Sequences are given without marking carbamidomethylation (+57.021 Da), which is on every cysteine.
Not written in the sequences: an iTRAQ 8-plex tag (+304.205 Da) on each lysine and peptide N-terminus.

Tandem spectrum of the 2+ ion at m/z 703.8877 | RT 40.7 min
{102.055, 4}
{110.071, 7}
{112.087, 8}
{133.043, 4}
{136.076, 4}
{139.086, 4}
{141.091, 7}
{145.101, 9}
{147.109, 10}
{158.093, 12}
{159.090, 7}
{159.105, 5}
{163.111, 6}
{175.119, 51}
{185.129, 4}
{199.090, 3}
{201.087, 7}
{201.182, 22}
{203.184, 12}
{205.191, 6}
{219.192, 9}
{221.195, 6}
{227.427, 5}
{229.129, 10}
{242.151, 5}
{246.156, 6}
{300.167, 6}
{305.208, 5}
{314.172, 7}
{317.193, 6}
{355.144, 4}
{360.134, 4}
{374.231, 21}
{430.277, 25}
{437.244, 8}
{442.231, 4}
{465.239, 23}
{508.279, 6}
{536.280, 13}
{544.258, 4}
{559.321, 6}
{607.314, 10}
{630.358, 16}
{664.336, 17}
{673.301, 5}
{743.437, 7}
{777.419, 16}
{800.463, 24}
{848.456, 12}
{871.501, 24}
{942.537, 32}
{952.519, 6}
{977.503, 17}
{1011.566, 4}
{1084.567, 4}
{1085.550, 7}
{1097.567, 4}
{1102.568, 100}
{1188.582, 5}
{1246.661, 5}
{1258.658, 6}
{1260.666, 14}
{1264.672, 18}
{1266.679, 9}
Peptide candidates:
1. CAAGLAELAAR: secure
Mods: only the fixed ones; Elemental formula: C52[13C]7H103N18[15N]O18S; Calculated mass: 1405.7654 Da; Matched intensity: 51%; Backbone bonds with an ion: 10 of 10; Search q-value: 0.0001; Neutral mass: 1405.761 Da
Marked peaks: y1 = 175.119 | y2 = 246.156 | y3 = 317.193 | y4 = 430.277 | y5 = 559.321 | y6 = 630.358 | y7 = 743.437 | y8 = 800.463 | y9 = 871.501 | y10 = 942.537 | b1 = 465.239 | b2 = 536.280 | b3 = 607.314 | b4 = 664.336 | b5 = 777.419 | b6 = 848.456 | b7 = 977.503 | y1-17 = 158.093 | y2-17 = 229.129 | y3-17 = 300.167 | a1 = 437.244 | int LA = 185.129 | int AE = 201.087 | int AGL = 242.151 | int LAE = 314.172 | immonium E = 102.055 | immonium R-17 = 112.087 | immonium C(cam) = 133.043

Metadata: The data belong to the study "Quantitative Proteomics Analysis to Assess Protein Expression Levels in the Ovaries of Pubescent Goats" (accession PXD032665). Sample: Capra hircus. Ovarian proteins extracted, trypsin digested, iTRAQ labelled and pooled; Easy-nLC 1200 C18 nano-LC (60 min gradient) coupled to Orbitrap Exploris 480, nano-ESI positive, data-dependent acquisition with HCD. Sample details: strain: Anhui white goat; material: ovary; itraq mix: prepubertal and pubertal ovaries. Digested with trypsin.